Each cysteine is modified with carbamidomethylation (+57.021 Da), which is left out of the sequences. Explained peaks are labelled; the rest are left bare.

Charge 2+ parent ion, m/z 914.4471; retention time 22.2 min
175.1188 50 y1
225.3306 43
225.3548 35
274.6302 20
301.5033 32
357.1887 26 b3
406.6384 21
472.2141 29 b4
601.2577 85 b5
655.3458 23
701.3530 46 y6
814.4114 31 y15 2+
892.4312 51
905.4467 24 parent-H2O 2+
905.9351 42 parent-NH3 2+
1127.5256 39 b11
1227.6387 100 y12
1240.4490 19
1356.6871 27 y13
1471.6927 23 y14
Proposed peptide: AERDEPATASVPAQTER
Est. probability: 0.90
Modified residues: none; Theoretical neutral mass: 1826.8759 Da; Error: +2.1 ppm; Backbone bonds with an ion: 6 of 16

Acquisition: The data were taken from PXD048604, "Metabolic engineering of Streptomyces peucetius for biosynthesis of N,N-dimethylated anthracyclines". The biological source of the sample is Streptomyces peucetius subsp. caesius. Digestion enzyme: trypsin. The instrument in this experiment was Q Exactive HF; ions were fragmented by HCD.